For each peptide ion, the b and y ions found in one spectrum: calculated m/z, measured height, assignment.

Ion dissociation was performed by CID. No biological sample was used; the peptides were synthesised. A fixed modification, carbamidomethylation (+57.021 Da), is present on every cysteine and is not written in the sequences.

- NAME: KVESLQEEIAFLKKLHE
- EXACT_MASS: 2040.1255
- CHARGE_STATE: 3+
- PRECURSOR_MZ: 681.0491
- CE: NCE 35
Ion m/z	Intensity	assignment
285.119	6.67	y2
398.203	3.33	y3
457.777	6.67	y7^2
493.295	6.67	y8^2
526.298	10.00	y4
549.837	6.67	y9^2
557.329	3.33	b5
654.393	13.33	y5
742.909	6.67	y12^2
767.477	16.66	y6
799.451	6.67	y13^2
814.430	6.67	b7
822.472	6.67	b14^2
842.967	30.00	y14^2
879.014	13.33	b15^2
907.488	89.99	y15^2
914.546	16.66	y7
943.473	26.66	b8
947.543	20.00	b16^2
957.023	100.00	y16^2
985.583	13.33	y8
1056.557	3.33	b9
1127.594	3.33	b10

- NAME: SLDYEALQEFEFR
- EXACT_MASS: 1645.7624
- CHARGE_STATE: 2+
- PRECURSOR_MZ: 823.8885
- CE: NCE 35
Ion m/z	Intensity	assignment
316.150	7.00	b3
322.187	21.00	y2
428.203	1.00	y6^2
451.230	37.99	y3
479.214	5.00	b4
484.745	2.00	y7^2
520.264	3.00	y8^2
584.785	2.00	y9^2
598.298	42.99	y4
608.256	12.00	b5
666.317	9.00	y10^2
679.293	24.00	b6
723.830	15.00	y11^2
727.341	46.00	y5
780.372	18.99	y12^2
792.377	100.00	b7
855.400	64.99	y6
920.436	26.00	b8
968.484	35.01	y7
1039.521	37.99	y8
1049.479	30.00	b9
1168.563	18.01	y9
1196.547	17.00	b10
1325.590	18.99	b11
1331.627	8.00	y10
1446.654	4.00	y11
1472.658	13.00	b12

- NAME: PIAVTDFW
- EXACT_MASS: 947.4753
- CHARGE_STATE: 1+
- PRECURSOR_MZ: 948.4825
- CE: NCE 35
Ion m/z	Intensity	assignment
282.181	5.00	b3
352.166	2.00	y2
381.250	15.00	b4
482.297	8.00	b5
568.240	4.00	y4
597.324	46.00	b6
667.309	11.00	y5
738.346	11.00	y6
744.393	100.00	b7

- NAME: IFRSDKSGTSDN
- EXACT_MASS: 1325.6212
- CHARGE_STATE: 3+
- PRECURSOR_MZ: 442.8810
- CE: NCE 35
Ion m/z	Intensity	assignment
133.061	3.00	y1
248.088	1.00	y2
261.160	1.00	b2
374.211	3.00	b6^2
417.261	1.00	b3
496.762	6.00	b9^2
533.742	3.00	y10^2
540.278	9.00	b10^2
580.221	2.00	y6
597.791	100.00	b11^2
607.276	7.00	y11^2

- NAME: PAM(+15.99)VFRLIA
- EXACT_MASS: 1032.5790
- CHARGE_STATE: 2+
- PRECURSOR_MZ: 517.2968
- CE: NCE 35
Ion m/z	Intensity	assignment
169.097	4.00	b2
203.139	8.00	y2
316.133	12.00	b3
359.734	14.00	y6^2
415.201	11.00	b4
416.231	100.00	b7^2
433.252	3.00	y7^2
468.770	7.00	y8^2
472.324	81.98	y4
562.269	3.00	b5
619.393	20.00	y5
718.370	30.00	b6
831.455	30.00	b7
865.496	21.00	y7
936.534	7.00	y8
944.539	2.00	b8

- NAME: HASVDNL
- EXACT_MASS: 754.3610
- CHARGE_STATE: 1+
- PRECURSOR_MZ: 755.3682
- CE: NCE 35
Ion m/z	Intensity	assignment
296.135	13.00	b3
361.172	11.00	y3
395.204	23.00	b4
460.240	1.00	y4
510.231	100.00	b5
547.272	27.00	y5
618.309	11.00	y6
624.274	60.01	b6

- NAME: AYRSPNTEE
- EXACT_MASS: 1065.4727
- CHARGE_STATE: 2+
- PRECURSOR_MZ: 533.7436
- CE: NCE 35
Ion m/z	Intensity	assignment
235.108	9.00	b2
277.103	5.00	y2
378.151	9.00	y3
391.209	40.99	b3
395.696	7.00	b7^2
460.217	100.00	b8^2
478.241	12.00	b4
492.194	1.00	y4
498.225	10.00	y8^2
589.246	11.00	y5
676.278	25.00	y6
689.337	15.00	b6
790.384	35.01	b7
832.380	16.00	y7
919.427	38.99	b8

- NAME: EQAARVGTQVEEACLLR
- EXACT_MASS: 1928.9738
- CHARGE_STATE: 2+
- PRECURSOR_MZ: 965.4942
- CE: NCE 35
Ion m/z	Intensity	assignment
556.284	9.52	b5
561.318	4.76	y4
632.355	42.85	y5
638.322	2.38	y11^2
655.352	4.76	b6
712.374	2.38	b7
761.397	35.72	y6
765.354	7.14	b14^2
801.425	9.52	y14^2
813.421	4.76	b8
836.944	9.52	y15^2
878.438	2.38	b16^2
890.440	16.66	y7
900.973	100.00	y16^2
941.480	4.76	b9
989.508	9.52	y8
1040.548	7.14	b10
1117.567	7.14	y9
1169.591	30.96	b11
1218.615	4.76	y10
1275.636	33.33	y11
1298.634	30.96	b12
1369.671	4.76	b13
1374.705	26.20	y12
1755.869	11.90	b16

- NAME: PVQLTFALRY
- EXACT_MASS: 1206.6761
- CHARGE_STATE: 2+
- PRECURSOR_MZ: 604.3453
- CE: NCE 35
Ion m/z	Intensity	assignment
182.081	2.00	y1
197.128	7.00	b2
325.187	26.00	b3
338.182	11.00	y2
385.713	1.00	y6^2
438.271	15.00	b4
442.255	1.00	y7^2
451.266	11.00	y3
506.285	4.00	y8^2
513.808	100.00	b9^2
522.303	18.99	y4
539.319	15.00	b5
555.819	3.00	y9^2
669.372	30.00	y5
686.387	4.00	b6
757.424	5.00	b7
770.420	37.99	y6
870.508	5.00	b8
883.504	24.00	y7
1011.562	35.01	y8
1026.609	5.00	b9
1110.631	2.00	y9

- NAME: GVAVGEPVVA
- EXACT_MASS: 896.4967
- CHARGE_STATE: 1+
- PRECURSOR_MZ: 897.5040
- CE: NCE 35
Ion m/z	Intensity	assignment
384.224	2.00	b5
385.245	14.00	y4
513.267	6.00	b6
514.287	1.00	y5
571.309	4.00	y6
610.320	3.00	b7
670.377	6.00	y7
709.388	25.00	b8
741.414	8.00	y8
808.456	100.00	b9

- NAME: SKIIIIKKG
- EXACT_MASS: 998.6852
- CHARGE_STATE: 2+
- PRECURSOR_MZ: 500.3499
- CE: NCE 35
Ion m/z	Intensity	assignment
204.134	14.00	y2
216.134	36.01	b2
223.160	2.00	y4^2
329.218	39.99	b3
332.229	16.00	y3
334.739	1.00	b6^2
336.244	5.00	y6^2
392.786	10.00	y7^2
398.786	7.00	b7^2
442.302	37.01	b4
445.313	26.00	y4
456.834	56.98	y8^2
462.834	100.00	b8^2
555.386	27.00	b5
558.397	48.00	y5
668.471	29.00	b6
671.481	96.00	y6
784.565	91.02	y7
796.565	17.00	b7

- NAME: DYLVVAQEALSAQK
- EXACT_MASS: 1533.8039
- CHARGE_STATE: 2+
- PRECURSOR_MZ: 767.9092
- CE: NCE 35
Ion m/z	Intensity	assignment
275.171	4.00	y2
279.098	11.00	b2
346.208	17.00	y3
392.182	28.00	b3
433.241	95.02	y4
473.254	1.00	y9^2
491.250	32.01	b4
546.325	26.00	y5
572.322	2.00	y11^2
590.318	23.00	b5
617.362	17.00	y6
628.864	6.00	y12^2
661.356	20.00	b6
710.396	2.00	y13^2
746.404	18.99	y7
789.414	5.00	b7
874.463	29.00	y8
918.457	15.00	b8
945.500	54.98	y9
989.494	31.01	b9
1044.568	58.01	y10
1102.578	100.00	b10
1143.637	17.00	y11
1189.610	28.00	b11
1256.721	3.00	y12
1260.647	4.00	b12
1388.706	15.00	b13